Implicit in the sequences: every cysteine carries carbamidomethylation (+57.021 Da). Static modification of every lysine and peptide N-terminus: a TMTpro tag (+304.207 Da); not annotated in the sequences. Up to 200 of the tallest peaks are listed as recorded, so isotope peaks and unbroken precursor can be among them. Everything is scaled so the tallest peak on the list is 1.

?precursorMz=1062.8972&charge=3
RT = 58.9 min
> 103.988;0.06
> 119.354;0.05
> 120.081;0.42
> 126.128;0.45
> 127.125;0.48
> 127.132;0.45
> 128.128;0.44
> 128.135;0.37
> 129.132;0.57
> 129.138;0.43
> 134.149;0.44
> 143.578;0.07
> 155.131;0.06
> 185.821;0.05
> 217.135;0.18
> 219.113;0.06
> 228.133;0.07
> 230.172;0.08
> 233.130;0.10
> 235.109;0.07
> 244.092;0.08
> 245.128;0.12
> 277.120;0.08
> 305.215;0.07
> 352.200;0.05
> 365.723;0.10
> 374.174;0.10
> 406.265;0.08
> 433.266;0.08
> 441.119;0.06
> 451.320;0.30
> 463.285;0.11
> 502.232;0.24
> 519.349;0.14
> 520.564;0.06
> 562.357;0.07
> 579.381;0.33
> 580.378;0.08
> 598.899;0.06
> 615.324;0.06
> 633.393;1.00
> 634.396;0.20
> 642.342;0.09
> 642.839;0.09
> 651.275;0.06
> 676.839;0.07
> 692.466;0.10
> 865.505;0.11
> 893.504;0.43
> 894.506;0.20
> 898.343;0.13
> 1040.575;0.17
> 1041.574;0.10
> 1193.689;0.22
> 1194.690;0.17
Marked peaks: y1 = 451.320; y2 = 579.381; y3 = 692.466; y7 = 1193.689; b1 = 406.265; b2 = 519.349; b3 = 633.393; b5 = 893.504; b6 = 1040.575; y2-NH3 = 562.357; int(PF-CO) = 217.135; int(LN) = 228.133; int(SF) = 235.109; int(NE) = 244.092; int(PF) = 245.128; int(FE) = 277.120; int(PFE) = 374.174; int(PFEQ) = 502.232; F immonium = 120.081; intact tag = 305.215; tag reporter = 126.128; tag reporter = 127.125; tag reporter = 127.132; tag reporter = 128.128; tag reporter = 128.135; tag reporter = 129.132; tag reporter = 129.138; tag reporter = 134.149; b3 13C = 634.396; b5 13C = 894.506; b6 13C = 1041.574; y7 13C = 1194.690
Matches: {"TLNPYFNESFSFEIPFEQIQK": "strong"}
Mods: only the fixed ones; Elemental formula: C138[13C]14H222N28[15N]4O42; Share of listed intensity explained: 83%; Backbone bonds with an ion: 9 of 20; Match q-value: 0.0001; Protein: Synaptotagmin-2 (Syt2, P46097); Measured neutral mass: 3185.670 Da

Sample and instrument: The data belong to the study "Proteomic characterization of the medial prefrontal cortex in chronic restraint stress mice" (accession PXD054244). The analysed material came from Mus musculus. Sample details: material: medial prefrontal cortex. Cleavage enzyme: trypsin. Spectrometer: Orbitrap Fusion Lumos.